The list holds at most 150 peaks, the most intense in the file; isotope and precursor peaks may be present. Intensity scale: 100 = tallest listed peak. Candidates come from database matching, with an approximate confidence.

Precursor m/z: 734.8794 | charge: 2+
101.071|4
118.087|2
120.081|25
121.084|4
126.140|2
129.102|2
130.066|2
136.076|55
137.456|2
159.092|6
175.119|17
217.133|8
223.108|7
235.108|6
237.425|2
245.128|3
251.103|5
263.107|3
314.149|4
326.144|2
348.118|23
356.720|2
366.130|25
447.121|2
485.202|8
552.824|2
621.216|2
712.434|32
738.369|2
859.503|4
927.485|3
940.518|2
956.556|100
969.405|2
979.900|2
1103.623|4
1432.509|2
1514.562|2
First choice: YSDFPFPVLLDR
Posterior probability: 99%
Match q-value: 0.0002
Source protein: Serine aminopeptidase S33 domain-containing protein (Tb09.211.3880, Q38DC1)
Neutral mass: 1467.744 Da
Order taken from the database: Y1-S2, P7-D11
Annotation: [(175.12, "y1"), (712.43, "y6"), (356.72, "y6++"), (859.50, "y7"), (956.56, "y8"), (1103.62, "y9"), (251.10, "b2"), (366.13, "b3"), (348.12, "b3-H2O"), (223.11, "a2"), (217.13, "internal-FP-CO"), (245.13, "internal-FP"), (120.08, "imm F"), (136.08, "imm Y"), (121.08, "imm F M+1")]

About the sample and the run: This one is from Trypanosoma brucei. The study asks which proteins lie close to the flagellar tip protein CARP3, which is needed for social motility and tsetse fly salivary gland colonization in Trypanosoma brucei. Cleavage enzyme: trypsin. MS/MS acquired on Q Exactive. Processing: isotope clusters collapsed and converted to charge 1; other peaks left as measured.